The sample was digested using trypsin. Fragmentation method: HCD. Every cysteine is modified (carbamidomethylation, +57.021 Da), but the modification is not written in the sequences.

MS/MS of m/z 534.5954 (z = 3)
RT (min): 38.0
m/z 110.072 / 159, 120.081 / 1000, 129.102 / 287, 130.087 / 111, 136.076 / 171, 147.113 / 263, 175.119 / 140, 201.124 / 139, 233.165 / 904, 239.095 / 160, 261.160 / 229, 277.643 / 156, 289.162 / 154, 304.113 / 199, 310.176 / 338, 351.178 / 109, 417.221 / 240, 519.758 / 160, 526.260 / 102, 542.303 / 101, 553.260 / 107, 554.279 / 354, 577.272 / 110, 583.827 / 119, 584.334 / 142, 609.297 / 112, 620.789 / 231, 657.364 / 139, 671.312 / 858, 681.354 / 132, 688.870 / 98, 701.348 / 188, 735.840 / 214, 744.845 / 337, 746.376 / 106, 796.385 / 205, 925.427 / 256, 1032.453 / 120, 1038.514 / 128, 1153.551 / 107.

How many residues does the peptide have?
The peptide has 13 residues.

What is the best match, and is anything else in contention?
LFTSDLQ[+0.9840]DKNEYK
Confidence: very high, 99%

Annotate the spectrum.
120.081 [F immonium], 129.102 [y(1)-H2O+], 130.087 [y(1)-NH3+], 136.076 [Y immonium], 147.113 [y(1)+], 233.165 [a(2)+], 261.160 [b(2)+], 304.113 [int(TSD)], 310.176 [y(2)+], 519.758 [y(8)++], 553.260 [y(4)+], 577.272 [y(9)++], 620.789 [y(10)++], 671.312 [y(11)++], 681.354 [y(5)+], 735.840 [y(12)-H2O++], 744.845 [y(12)++], 796.385 [y(6)+], 925.427 [y(7)+], 1038.514 [y(8)+]

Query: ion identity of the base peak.
What appears at m/z 120.081 is F immonium, namely the immonium ion of phenylalanine.

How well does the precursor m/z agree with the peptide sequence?
The theoretical value, m/z 534.5946, yields a relative error of +1.4 ppm.

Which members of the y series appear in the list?
y1, y2, y4, y5, y6, y7, y8, y9, y10, y11 and y12.